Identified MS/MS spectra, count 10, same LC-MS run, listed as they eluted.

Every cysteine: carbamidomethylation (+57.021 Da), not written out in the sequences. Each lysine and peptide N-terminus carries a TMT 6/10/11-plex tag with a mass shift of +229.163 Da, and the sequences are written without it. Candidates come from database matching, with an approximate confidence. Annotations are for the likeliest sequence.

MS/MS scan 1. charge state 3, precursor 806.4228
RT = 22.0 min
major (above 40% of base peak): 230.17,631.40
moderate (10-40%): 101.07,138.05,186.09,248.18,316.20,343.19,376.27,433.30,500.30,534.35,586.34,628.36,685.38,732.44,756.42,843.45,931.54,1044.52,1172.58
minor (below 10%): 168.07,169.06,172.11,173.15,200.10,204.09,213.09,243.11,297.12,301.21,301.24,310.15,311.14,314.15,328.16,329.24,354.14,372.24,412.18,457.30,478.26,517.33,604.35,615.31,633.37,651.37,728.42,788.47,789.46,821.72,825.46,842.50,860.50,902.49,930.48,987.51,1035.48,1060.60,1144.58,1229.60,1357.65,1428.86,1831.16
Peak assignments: 376.27 y1, 433.30 y2, 534.35 y3, 631.40 y4, 316.20 y4^2, 732.44 y5, 860.50 y6, 931.54 y7, 301.21 b1, 372.24 b2, 500.30 b3, 628.36 b4, 685.38 b5, 756.42 b6, 843.45 b7, 930.48 b8, 987.51 b9, 1044.52 b10, 1172.58 b11, 1229.60 b12, 842.50 y6-H2O, 728.42 a6, 902.49 a8, 1144.58 a11, 172.11 AQ-CO internal, 186.09 QG internal, 200.10 AQ internal, 243.11 GGQ internal, 314.15 QQG internal, 328.16 AQQ internal, 101.07 Q immonium, 230.17 tag ion
Best candidate: AAQQGASSGGQGQQAQTPTGK picked at isotope +1 (highly likely, 95%)
Calculated monoisotopic mass: 2415.2508 Da | Protein match: Casein kinase I isoform alpha (CSNK1A1, A0A669F9H0) | Precursor neutral mass: 2416.247 Da (M+1 peak)

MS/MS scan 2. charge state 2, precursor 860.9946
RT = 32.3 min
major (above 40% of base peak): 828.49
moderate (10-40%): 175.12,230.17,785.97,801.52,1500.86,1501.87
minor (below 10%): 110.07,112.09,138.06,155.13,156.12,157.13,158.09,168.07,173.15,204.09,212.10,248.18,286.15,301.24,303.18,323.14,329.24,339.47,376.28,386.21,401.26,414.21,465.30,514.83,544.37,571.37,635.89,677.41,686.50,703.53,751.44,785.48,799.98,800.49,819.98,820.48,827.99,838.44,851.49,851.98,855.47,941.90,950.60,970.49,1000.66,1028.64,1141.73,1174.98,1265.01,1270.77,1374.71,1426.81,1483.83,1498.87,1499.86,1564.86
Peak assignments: 175.12 y1, 303.18 y2, 329.24 b1, 686.50 b2, 801.52 b3, 1028.64 b5, 514.83 b5^2, 1141.73 b6, 571.37 b6^2, 1270.77 b7, 635.89 b7^2, 158.09 y1-NH3, 286.15 y2-NH3, 386.21 y3-CH4SO, 855.47 y7-CH4SO, 970.49 y8-CH4SO, 1374.71 y9-NH3, 301.24 a1, 1000.66 a5, 828.49 precursor-CH4SO^2, 851.49 precursor-H2O^2, 851.98 precursor-NH3^2, 112.09 R-NH3 immonium, 230.17 tag ion
Best candidate: VKDQVIEM(+15.99)QR picked at isotope +1 (almost certain, 99%)
Calculated monoisotopic mass: 1718.9755 Da | Precursor neutral mass: 1719.975 Da (M+1 peak)

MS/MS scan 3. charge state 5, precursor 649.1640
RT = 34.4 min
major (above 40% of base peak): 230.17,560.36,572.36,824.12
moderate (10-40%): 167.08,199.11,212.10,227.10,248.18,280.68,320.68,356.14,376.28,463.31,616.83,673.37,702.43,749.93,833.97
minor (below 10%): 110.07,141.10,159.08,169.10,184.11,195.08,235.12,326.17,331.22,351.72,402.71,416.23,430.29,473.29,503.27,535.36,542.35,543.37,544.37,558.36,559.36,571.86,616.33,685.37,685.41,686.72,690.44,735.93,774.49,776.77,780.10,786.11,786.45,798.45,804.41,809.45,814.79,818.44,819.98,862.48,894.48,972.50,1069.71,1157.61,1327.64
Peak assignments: 376.28 y1, 463.31 y2, 560.36 y3, 280.68 y3^2, 416.23 b2, 503.27 b3, 673.37 b5, 786.45 b6, 572.36 b7^2, 685.41 b9^2, 749.93 b10^2, 798.45 b11^2, 833.97 b12^2, 786.11 b18^3, 824.12 b19^3, 894.48 b21^3, 542.35 y3-H2O, 141.10 PA-CO internal, 169.10 PA internal, 184.11 NP-CO internal, 199.11 PT internal, 212.10 NP internal, 227.10 PE internal, 235.12 PH internal, 356.14 PEE internal, 110.07 H immonium, 230.17 tag ion
Best candidate: GESLGIKPEEPAPHRPTTNPNPSK picked at isotope +1 (highly likely, 85%); or GESLGIKPEEPAPHRPTTNPN(+0.98)PSK (less likely, 10%)
Calculated monoisotopic mass: 3239.7871 Da | Protein match: Cysteine and glycine-rich protein 1 (CSRP1, I3K300) | Precursor neutral mass: 3240.784 Da (M+1 peak)

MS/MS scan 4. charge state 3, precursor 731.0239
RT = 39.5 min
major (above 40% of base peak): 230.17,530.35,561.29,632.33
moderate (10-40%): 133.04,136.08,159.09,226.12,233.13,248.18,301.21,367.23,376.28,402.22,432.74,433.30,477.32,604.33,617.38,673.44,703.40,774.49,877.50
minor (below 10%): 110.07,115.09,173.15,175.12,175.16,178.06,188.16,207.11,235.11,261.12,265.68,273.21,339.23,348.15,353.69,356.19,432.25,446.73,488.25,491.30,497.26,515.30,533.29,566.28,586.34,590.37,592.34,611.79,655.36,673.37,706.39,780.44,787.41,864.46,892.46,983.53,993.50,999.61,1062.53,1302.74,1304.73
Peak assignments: 376.28 y1, 433.30 y2, 530.35 y3, 265.68 y3^2, 617.38 y4, 780.44 y5, 877.50 y6, 367.23 b1, 592.34 b3, 706.39 b5, 353.69 b5^2, 892.46 b6, 446.73 b6^2, 993.50 b7, 497.26 b7^2, 488.25 b7-H2O^2, 339.23 a1, 864.46 a6, 226.12 PQ internal, 233.13 PY-CO internal, 261.12 PY internal, 348.15 PYS internal, 110.07 H immonium, 133.04 C(cam) immonium, 136.08 Y immonium, 159.09 W immonium, 230.17 tag ion
Best candidate: HPQGGWTCCPYSPGK picked at isotope +1 (almost certain, 99%)
Calculated monoisotopic mass: 2189.0552 Da | Precursor neutral mass: 2190.050 Da (M+1 peak)

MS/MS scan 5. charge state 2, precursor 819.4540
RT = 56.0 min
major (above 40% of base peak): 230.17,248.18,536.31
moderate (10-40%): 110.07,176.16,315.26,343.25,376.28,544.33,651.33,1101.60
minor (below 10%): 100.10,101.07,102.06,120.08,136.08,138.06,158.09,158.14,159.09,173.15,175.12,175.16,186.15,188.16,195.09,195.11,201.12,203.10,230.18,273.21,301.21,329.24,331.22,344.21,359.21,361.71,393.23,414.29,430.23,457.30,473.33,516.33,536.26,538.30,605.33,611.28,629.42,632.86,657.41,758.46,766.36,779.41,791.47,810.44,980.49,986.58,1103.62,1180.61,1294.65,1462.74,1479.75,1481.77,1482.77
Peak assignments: 376.28 y1, 536.31 y2, 651.33 y3, 766.36 y4, 980.49 y6, 1180.61 y8, 1294.65 y9, 343.25 b1, 457.30 b2, 544.33 b3, 657.41 b4, 758.46 b5, 986.58 b7, 1101.60 b8, 315.26 a1, 516.33 a3, 629.42 a4, 810.44 precursor-NH3^2, 230.17 tag ion
Best candidate: INSITLDN(+0.98)CK picked at isotope +1 (highly likely, 90%)
Calculated monoisotopic mass: 1635.8908 Da | Protein match: Adenylyl cyclase-associated protein (CAP1, I3K7S3) | Precursor neutral mass: 1636.893 Da (M+1 peak)

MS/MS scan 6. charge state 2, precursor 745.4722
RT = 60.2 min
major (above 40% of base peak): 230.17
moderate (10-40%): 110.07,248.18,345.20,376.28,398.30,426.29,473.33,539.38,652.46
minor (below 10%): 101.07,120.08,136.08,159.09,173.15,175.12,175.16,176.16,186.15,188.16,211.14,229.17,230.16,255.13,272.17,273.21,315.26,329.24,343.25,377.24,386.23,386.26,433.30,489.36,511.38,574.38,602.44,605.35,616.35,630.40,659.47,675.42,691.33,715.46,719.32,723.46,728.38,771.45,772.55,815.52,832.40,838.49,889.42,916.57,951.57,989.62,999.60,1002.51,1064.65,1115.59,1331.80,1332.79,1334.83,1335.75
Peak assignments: 376.28 y1, 473.33 y2, 574.38 y3, 675.42 y4, 838.49 y5, 951.57 y6, 1064.65 y7, 426.29 b2, 539.38 b3, 652.46 b4, 815.52 b5, 916.57 b6, 999.60 b7-H2O, 398.30 a2, 511.38 a3, 136.08 Y immonium, 230.17 tag ion
Best candidate: PVLLYTTPK (almost certain, 99%)
Calculated monoisotopic mass: 1488.9321 Da | Protein match: Beta-glucuronidase (GUSB, I3K4T9) | Precursor neutral mass: 1488.930 Da

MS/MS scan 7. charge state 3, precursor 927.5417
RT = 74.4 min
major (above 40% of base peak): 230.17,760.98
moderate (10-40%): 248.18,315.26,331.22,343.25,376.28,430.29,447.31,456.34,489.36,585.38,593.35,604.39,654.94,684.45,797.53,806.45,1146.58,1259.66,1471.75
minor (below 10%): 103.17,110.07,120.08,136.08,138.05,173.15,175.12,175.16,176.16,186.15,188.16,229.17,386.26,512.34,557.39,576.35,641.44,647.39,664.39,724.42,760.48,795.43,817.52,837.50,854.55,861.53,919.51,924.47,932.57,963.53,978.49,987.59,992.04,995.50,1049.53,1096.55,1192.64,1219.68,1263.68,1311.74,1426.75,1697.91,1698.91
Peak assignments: 376.28 y1, 489.36 y2, 604.39 y3, 806.45 y5, 978.49 y7, 1049.53 y8, 1146.58 y9, 1259.66 y10, 1471.75 y12, 963.53 y14^2, 992.04 y15^2, 343.25 b1, 456.34 b2, 585.38 b3, 684.45 b4, 797.53 b5, 854.55 b6, 654.94 b8^2, 760.98 b10^2, 817.52 b11^2, 987.59 b15^2, 315.26 a1, 557.39 a3, 512.34 GPK internal, 230.17 tag ion
Best candidate: IIEVLGPKPDLPAGDSDDIK picked at isotope +1 (almost certain, 99%)
Calculated monoisotopic mass: 2778.5987 Da | Protein match: Gelsolin (GSN, A0A669AZF5) | Precursor neutral mass: 2779.603 Da (M+1 peak)

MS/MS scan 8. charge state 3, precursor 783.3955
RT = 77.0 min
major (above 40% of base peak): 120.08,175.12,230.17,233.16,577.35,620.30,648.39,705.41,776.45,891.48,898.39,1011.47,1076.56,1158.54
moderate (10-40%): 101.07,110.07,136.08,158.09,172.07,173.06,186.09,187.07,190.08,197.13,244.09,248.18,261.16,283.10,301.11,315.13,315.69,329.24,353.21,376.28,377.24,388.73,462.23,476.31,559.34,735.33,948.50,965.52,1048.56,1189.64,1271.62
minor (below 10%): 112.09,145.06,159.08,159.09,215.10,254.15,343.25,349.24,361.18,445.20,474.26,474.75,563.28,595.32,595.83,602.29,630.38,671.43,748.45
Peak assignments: 175.12 y1, 361.18 y3, 462.23 y4, 563.28 y5, 620.30 y6, 735.33 y7, 898.39 y8, 1011.47 y9, 1158.54 y10, 1271.62 y11, 377.24 b1, 476.31 b2, 577.35 b3, 648.39 b4, 705.41 b5, 776.45 b6, 891.48 b7, 948.50 b8, 1076.56 b9, 1189.64 b10, 158.09 y1-NH3, 445.20 y4-NH3, 602.29 y6-H2O, 559.34 b3-H2O, 630.38 b4-H2O, 349.24 a1, 748.45 a6, 1048.56 a9, 145.06 DG-CO internal, 159.08 GT internal, 173.06 DG internal, 186.09 GQ internal, 187.07 AD internal, 233.16 IF-CO internal, 244.09 GAD internal, 261.16 IF internal, 301.11 DGQ internal, 315.13 AGAD internal, 101.07 Q immonium, 112.09 R-NH3 immonium, 120.08 F immonium, 136.08 Y immonium, 230.17 tag ion
Best candidate: FVTAGADGQIFIYDGTTGER picked at isotope +1 (almost certain, 99%)
Calculated monoisotopic mass: 2346.1695 Da | Protein match: WD repeat domain 1 (WDR1, I3KX23) | Precursor neutral mass: 2347.165 Da (M+1 peak)

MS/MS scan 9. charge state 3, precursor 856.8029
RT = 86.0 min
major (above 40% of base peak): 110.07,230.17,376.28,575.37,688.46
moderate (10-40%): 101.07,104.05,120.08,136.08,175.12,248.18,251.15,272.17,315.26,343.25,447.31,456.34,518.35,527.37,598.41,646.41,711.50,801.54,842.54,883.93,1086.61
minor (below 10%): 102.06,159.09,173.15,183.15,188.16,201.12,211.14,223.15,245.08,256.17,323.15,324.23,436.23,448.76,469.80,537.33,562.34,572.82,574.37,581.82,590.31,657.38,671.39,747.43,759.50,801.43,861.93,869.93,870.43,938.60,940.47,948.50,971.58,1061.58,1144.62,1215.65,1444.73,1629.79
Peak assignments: 376.28 y1, 447.31 y2, 518.35 y3, 575.37 y4, 688.46 y5, 801.54 y6, 938.60 y7, 469.80 y7^2, 562.34 y9^2, 343.25 b1, 456.34 b2, 527.37 b3, 598.41 b4, 711.50 b5, 842.54 b6, 971.58 b7, 1086.61 b8, 1215.65 b9, 1444.73 b12, 1629.79 b14, 883.93 b15^2, 940.47 b16^2, 315.26 a1, 223.15 HL-CO internal, 245.08 ED internal, 251.15 HL internal, 256.17 LAA internal, 323.15 GQH internal, 436.23 GQHL internal, 101.07 Q immonium, 102.06 E immonium, 104.05 M immonium, 110.07 H immonium, 230.17 tag ion
Best candidate: LLAALMEDEGGN(+0.98)GQHLLGAAK picked at isotope +1 (highly likely, 90%)
Calculated monoisotopic mass: 2566.3831 Da | Protein match: Talin 1 (TLN1, I3K0F0) | Precursor neutral mass: 2567.387 Da (M+1 peak)

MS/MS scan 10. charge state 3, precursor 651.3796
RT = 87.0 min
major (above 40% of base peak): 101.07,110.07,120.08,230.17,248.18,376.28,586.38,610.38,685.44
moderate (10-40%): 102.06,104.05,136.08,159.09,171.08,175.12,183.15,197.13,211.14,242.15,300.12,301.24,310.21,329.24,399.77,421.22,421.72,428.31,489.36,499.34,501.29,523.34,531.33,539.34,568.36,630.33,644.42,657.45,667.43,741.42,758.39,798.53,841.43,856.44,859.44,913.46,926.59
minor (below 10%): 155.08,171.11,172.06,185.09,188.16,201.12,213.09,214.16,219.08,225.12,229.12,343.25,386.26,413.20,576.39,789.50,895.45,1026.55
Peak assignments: 376.28 y1, 523.34 y2, 610.38 y3, 741.42 y4, 856.44 y5, 913.46 y6, 1026.55 y7, 329.24 b1, 428.31 b2, 499.34 b3, 586.38 b4, 685.44 b5, 798.53 b6, 926.59 b7, 895.45 y6-H2O, 568.36 b4-H2O, 667.43 b5-H2O, 301.24 a1, 657.45 a5, 171.11 VA internal, 214.16 LQ-CO internal, 219.08 MS internal, 242.15 LQ internal, 101.07 Q immonium, 104.05 M immonium, 120.08 F immonium, 230.17 tag ion
Best candidate: VVASVLQLGN(+0.98)MSFK (almost certain, 99%)
Calculated monoisotopic mass: 1951.1218 Da | Protein match: Myosin-9 (MYH9, A0A669EBV6) | Precursor neutral mass: 1951.117 Da

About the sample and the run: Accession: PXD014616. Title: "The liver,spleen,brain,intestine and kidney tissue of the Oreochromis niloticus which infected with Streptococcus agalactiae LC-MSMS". Species sampled: Oreochromis niloticus niloticus. Enzyme: trypsin. MS/MS on Q Exactive, fragmentation by HCD.